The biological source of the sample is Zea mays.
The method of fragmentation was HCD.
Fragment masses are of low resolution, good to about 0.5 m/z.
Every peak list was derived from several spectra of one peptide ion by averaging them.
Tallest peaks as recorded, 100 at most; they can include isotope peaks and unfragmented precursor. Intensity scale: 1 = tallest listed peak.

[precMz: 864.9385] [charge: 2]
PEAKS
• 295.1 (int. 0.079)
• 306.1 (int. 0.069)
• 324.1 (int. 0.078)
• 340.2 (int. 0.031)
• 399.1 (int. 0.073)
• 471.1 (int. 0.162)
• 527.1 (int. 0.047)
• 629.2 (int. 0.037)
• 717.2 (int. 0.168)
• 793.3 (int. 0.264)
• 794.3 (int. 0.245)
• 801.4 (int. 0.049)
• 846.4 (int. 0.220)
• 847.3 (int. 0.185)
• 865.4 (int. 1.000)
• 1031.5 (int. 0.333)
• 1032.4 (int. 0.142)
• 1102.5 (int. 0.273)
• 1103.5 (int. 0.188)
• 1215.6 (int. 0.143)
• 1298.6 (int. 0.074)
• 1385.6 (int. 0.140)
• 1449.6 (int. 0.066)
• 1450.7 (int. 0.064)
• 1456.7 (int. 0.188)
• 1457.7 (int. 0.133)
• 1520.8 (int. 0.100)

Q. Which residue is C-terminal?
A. Arginine [R].

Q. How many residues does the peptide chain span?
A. 17 residues long.

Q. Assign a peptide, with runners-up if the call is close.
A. AHASM[+15.9949]LAGQGLITATDR [99%]

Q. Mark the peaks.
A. y10 (1031.5), y11 (1102.5), y8 (846.4), y11 M+1 (1103.5), b10^2+ (471.1), y12 (1215.6), y10 M+1 (1032.4), y15 (1520.8), y14 (1449.6), y14 M+1 (1450.7), b11^2+ (527.1)

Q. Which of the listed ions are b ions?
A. b10 and b11.

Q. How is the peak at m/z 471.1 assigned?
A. The signal at m/z 471.1 corresponds to b10^2+, namely the first 10 residues (AHASMLAGQG), charge 2+.